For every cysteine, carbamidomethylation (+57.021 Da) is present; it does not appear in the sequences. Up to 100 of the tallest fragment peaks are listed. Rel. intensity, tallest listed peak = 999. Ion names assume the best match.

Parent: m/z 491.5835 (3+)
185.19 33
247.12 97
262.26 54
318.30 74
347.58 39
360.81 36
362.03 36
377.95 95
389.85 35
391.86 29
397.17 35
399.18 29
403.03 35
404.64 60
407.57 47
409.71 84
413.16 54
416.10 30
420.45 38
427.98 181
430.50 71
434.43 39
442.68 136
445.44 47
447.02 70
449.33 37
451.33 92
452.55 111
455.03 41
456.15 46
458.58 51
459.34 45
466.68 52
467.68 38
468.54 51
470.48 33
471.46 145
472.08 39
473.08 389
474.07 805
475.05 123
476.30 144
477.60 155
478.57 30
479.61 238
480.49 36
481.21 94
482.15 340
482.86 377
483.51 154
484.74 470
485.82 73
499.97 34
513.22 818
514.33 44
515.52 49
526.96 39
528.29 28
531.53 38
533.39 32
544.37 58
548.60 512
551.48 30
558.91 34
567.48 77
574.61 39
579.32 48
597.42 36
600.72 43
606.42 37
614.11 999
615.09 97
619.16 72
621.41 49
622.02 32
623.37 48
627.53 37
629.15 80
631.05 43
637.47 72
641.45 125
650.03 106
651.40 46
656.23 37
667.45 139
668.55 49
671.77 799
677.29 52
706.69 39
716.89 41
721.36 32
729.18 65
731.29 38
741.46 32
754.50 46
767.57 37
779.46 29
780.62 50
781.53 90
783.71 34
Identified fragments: y7 754.50, y9²⁺ +GR 484.74, y10²⁺ +G 513.22, y11²⁺ +A 548.60, y12²⁺ +M 614.11, y12³⁺ 409.71, y13²⁺ +D 671.77, b2 +MD 247.12, y7²⁺ or b3 377.95
Likeliest peptide: MDMAGGRPNPVSIK (high)
Mods: none; Elemental formula: C61H105N19O19S2; Calculated mass: 1471.7276 Da; Error: +0.8 ppm; Explained intensity: 35%; Cleavages seen: 6 of 13; Neutral mass: 1471.729 Da

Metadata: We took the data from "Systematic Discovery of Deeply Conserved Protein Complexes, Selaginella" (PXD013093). Organism(s): Selaginella moellendorffii. Proteins were digested with trypsin. Instrument: Orbitrap Fusion Lumos. Low-resolution MS/MS; allow 0.5 m/z on fragment masses.